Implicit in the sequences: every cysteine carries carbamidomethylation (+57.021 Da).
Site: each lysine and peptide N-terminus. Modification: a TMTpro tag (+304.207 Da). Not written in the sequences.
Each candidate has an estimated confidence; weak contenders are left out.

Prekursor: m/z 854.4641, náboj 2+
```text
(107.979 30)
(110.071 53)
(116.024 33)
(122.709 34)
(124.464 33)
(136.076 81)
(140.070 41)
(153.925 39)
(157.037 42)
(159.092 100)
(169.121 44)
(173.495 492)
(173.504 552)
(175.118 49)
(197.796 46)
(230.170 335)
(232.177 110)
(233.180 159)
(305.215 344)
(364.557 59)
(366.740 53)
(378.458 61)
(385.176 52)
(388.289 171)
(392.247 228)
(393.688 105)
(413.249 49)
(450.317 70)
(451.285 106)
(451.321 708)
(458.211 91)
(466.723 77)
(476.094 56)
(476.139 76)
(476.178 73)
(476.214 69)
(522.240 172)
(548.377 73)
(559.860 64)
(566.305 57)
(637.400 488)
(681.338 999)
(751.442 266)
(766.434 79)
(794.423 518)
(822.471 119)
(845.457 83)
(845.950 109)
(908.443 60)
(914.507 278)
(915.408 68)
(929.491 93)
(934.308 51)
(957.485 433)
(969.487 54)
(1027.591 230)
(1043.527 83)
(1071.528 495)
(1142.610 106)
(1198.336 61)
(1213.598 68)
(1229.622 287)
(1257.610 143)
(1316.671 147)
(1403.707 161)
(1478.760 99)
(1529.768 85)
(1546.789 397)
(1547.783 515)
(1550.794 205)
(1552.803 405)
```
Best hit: SSSDLYNWK - very strong
Formula: C65[13C]14H120N14[15N]4O23 | Monoisotopic mass: 1706.9125 Da | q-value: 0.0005 | Peptide ends: one end was not made by the enzyme
Peak assignments: 136.076 is imm Y | 159.092 is imm W | 305.215 is whole tag | 392.247 is b1 | 451.285 is a2 | 451.321 is y1 | 637.400 is y2 | 681.338 is b4 | 751.442 is y3 | 794.423 is b5 | 845.457 is precursor-H2O++ | 845.950 is precursor-NH3++ | 914.507 is y4 | 929.491 is a6 | 957.485 is b6 | 1027.591 is y5 | 1043.527 is a7 | 1071.528 is b7 | 1142.610 is y6 | 1229.622 is a8 | 1257.610 is b8 | 1316.671 is y8

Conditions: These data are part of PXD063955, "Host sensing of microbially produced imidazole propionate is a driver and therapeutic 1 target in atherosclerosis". This sample is of Mus musculus origin. Proteins were subjected to digestion with trypsin. Fragmentation by HCD; spectra measured on Orbitrap Fusion.